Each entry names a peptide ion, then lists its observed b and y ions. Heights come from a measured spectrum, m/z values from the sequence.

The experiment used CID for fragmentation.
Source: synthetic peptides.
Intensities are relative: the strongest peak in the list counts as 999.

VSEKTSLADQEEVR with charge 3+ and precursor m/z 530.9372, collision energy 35
175.119	110	y1+
187.108	90	b2+
274.187	320	y2+
316.150	20	b3+
330.669	170	y5++
373.208	100	b7++
388.183	320	y6++
403.230	519	y3+
408.727	180	b8++
423.701	280	y7++
444.245	50	b4+
466.240	619	b9++
480.243	40	y8++
532.273	90	y4+
545.293	40	b5+
574.283	40	y10++
594.791	310	b11++
632.325	70	b6+
638.331	70	y11++
659.312	130	b12++
660.331	470	y5+
702.852	470	y12++
708.846	80	b13++
745.409	410	b7+
746.368	999	y13++
775.358	420	y6+
816.446	440	b8+
846.395	120	y7+
931.473	160	b9+
1059.532	20	b10+

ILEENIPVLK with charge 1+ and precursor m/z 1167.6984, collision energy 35
456.318	999	y4+
485.261	20	b4+
569.402	80	y5+
599.304	140	b5+
683.445	90	y6+
712.388	210	b6+
809.440	20	b7+
812.488	140	y7+
908.509	190	b8+
941.530	80	y8+
1021.593	200	b9+
1054.614	20	y9+

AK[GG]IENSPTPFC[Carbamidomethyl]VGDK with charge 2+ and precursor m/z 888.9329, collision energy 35
262.140	10	y2+
314.182	120	b2+
319.161	180	y3+
418.230	110	y4+
427.266	240	b3+
510.745	10	y9++
554.261	20	y10++
556.309	200	b4+
578.260	250	y5+
600.306	10	b10++
611.282	30	y11++
670.352	160	b5+
675.803	70	y12++
725.329	30	y6+
729.856	30	b12++
732.345	40	y13++
757.384	480	b6+
758.367	70	b13++
815.880	90	b14++
822.381	999	y7+
853.414	60	y14++
854.437	60	b7+
923.429	70	y8+
955.484	360	b8+
1020.482	929	y9+
1107.514	619	y10+
1199.605	140	b10+
1221.557	480	y11+
1350.599	539	y12+
1359.636	90	b11+
1458.705	240	b12+
1463.683	480	y13+
1515.726	40	b13+
1630.753	100	b14+

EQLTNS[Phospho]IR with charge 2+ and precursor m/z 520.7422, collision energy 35
175.119	340	y1+
258.108	170	b2+
285.126	10	y4++
288.203	220	y2+
335.650	20	y5++
371.193	60	b3+
392.192	430	y6++
455.201	539	y3+
456.221	180	y7++
472.240	490	b4+
569.244	799	y4+
586.283	10	b5+
670.292	999	y5+
753.281	20	b6+
783.376	440	y6+
866.366	30	b7+
911.435	30	y7+